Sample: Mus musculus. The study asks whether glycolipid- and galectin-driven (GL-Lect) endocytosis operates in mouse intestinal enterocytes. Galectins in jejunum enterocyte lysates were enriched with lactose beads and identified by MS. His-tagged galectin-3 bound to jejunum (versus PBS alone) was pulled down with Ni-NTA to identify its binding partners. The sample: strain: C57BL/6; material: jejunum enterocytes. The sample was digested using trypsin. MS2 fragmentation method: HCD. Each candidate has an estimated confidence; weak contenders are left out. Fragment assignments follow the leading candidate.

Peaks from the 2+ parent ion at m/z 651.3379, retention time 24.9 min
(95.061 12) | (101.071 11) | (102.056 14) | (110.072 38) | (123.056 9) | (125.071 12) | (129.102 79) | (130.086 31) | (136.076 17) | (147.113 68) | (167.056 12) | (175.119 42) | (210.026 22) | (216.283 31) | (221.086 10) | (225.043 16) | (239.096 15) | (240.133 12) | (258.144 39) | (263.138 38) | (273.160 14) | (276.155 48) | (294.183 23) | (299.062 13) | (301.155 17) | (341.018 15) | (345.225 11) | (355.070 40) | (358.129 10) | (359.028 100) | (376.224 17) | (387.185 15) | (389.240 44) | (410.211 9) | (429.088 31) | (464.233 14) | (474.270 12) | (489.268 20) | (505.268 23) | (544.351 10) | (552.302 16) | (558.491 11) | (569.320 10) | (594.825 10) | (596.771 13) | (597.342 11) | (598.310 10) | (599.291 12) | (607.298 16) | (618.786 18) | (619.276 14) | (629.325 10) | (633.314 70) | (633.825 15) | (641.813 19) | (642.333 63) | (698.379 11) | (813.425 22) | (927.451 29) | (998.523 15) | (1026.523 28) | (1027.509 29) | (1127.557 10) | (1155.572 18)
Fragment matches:
E immonium: 102.056
y1-18: 129.102
y1-17: 130.086
y1: 147.113
y2-18: 258.144
y2: 276.155
b8(2+): 464.233
y4: 489.268
b5: 597.342
precursor-18(2+): 642.333
b6: 698.379
b7: 813.425
b8: 927.451
a9: 998.523
b9: 1026.523
y9-17: 1027.509
b10: 1155.572
Rank 1: TREPITDNVEK, almost certain, 99%
Formula: C54H92N16O21 | Precursor mass error: -0.8 ppm | Cleavages seen: 6 of 10 | Protein: ATPase MORC2A (Morc2a, Q69ZX6) | Species: Mus musculus | Measured neutral mass: 1300.661 Da | Residues whose order the peaks leave open: T1-I5